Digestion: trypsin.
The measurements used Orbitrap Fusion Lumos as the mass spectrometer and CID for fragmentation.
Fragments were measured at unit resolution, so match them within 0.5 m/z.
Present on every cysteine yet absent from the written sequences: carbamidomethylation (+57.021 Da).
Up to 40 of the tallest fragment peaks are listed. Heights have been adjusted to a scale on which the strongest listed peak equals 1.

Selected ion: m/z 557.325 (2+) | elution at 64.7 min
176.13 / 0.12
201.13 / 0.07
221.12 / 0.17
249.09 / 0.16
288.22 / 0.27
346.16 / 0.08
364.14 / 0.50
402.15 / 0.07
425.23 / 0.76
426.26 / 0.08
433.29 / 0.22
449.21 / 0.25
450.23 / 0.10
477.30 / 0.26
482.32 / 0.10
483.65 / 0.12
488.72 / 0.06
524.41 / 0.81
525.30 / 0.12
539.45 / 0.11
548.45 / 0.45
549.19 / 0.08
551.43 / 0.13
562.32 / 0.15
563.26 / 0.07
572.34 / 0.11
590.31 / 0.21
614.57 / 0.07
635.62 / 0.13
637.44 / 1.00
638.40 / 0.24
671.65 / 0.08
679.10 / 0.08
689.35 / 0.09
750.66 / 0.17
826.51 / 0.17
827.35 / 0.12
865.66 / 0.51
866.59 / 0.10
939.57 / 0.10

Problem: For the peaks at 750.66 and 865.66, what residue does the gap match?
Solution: The interval measures 115.00 and matches aspartate (D), residue mass 115.03.

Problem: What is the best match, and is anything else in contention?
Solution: FTDILVHLR
Confidence: very strong

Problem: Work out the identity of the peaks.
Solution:
mz,ion
221.12,a2
249.09,b2
288.22,y2
346.16,b3-H2O
364.14,b3
425.23,y3
426.26,y3 isotope
433.29,y7^2
477.30,b4
524.41,y4
525.30,y4 isotope
548.45,prec-H2O^2
562.32,a5
572.34,b5-H2O
590.31,b5
637.44,y5
638.40,y5 isotope
689.35,b6
750.66,y6
826.51,b7
827.35,b7 isotope
865.66,y7
866.59,y7 isotope
939.57,b8

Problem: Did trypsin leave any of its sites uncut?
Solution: No.